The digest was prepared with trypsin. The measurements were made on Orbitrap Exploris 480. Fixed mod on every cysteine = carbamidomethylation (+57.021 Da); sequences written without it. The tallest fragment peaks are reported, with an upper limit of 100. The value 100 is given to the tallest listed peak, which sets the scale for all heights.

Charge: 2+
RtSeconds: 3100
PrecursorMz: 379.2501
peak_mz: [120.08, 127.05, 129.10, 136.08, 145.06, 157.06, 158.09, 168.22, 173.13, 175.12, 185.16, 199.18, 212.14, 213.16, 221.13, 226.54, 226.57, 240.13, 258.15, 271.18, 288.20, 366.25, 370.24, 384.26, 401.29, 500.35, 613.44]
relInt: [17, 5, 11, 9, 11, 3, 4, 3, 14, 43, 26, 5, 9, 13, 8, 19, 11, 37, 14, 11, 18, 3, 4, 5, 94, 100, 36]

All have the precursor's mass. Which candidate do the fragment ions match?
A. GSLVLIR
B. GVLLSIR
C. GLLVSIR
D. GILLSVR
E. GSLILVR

A, sequence GSLVLIR.

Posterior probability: 90%
Not ruled out: GSLVIIR (confidence 10%)
Labelled peaks for the first candidate:
y_4	500.35
y_3	401.29
y_1	175.12
b_3-H2O	240.13
y_5	613.44
int. LV-CO	185.16
y_2	288.20
b_3	258.15
int. LV	213.16
b_2	145.06
y_2-NH3	271.18
y_3-NH3	384.26
b_2-H2O	127.05
precursor-H2O^2+	370.24
y_1-NH3	158.09